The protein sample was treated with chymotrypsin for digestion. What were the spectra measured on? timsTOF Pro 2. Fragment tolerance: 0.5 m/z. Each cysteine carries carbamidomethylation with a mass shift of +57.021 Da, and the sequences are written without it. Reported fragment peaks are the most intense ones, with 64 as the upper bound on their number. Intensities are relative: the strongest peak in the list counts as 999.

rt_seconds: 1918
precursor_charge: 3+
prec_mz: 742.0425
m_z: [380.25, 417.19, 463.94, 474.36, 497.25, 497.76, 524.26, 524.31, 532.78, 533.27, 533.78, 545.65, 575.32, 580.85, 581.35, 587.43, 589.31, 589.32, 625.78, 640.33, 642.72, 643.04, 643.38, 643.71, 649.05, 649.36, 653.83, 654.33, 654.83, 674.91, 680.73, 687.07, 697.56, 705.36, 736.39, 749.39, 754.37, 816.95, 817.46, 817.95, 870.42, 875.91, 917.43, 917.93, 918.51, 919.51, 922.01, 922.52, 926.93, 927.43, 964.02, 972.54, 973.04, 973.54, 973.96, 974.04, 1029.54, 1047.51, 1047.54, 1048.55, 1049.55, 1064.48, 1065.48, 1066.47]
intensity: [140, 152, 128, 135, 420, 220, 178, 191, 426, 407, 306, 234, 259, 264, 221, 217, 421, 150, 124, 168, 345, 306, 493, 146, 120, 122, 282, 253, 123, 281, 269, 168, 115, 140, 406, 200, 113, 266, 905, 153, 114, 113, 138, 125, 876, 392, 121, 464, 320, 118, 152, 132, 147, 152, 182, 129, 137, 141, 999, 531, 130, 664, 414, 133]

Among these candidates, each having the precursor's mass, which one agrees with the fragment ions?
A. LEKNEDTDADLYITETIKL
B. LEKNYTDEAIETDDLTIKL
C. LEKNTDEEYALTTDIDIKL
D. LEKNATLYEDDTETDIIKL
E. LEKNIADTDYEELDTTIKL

B fits best. A count of matched b and y ions gives 8 for A, 18 for B, 8 for C, 8 for D and 6 for E.

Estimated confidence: confident
Peak annotations: 1047.54: y_9, 817.46: y_7, 918.51: y_8, 1064.48: b_9, 1048.55: y_9+i, 532.78: b_9(2+), 589.31: b_10(2+), 497.25: b_8(2+), 1065.48: b_9+i, 736.39: prec-H2O(3+), 919.51: y_8+i, 653.83: b_11(2+), 587.43: y_5, 749.39: b_6, 474.36: y_4, 927.43: y_16(2+), 870.42: y_15(2+), 875.91: b_15(2+)